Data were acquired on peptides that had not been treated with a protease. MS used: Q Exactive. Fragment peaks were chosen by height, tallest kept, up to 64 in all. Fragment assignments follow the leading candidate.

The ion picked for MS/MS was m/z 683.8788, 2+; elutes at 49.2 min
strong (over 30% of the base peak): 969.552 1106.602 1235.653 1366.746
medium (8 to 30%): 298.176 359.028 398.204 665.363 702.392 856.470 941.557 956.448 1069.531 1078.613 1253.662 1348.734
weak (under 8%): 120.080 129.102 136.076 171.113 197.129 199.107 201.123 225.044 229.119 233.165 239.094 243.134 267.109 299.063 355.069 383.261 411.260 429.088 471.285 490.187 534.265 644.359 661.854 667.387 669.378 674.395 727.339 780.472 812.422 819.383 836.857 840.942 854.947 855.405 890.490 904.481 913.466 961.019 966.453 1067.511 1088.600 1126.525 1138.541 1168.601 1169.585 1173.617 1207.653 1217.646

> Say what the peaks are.
- y3, 398.204
- y6, 665.363
- y7, 812.422
- y8, 913.466
- b6, 702.392
- b8, 856.470
- b9, 969.552
- b10, 1106.602
- b11, 1235.653
- y2-H2O, 243.134
- b10-H2O, 1088.600
- b11-H2O, 1217.646
- a6, 674.395
- a9, 941.557
- a10, 1078.613
- a11, 1207.653
- prec, 1366.746
- internal GL, 171.113
- internal HE, 267.109
- internal PGLHE, 534.265
- immonium F, 120.080

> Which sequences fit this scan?
SPRITFPGLHEL (0.99)

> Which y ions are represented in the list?
y3, y6, y7 and y8.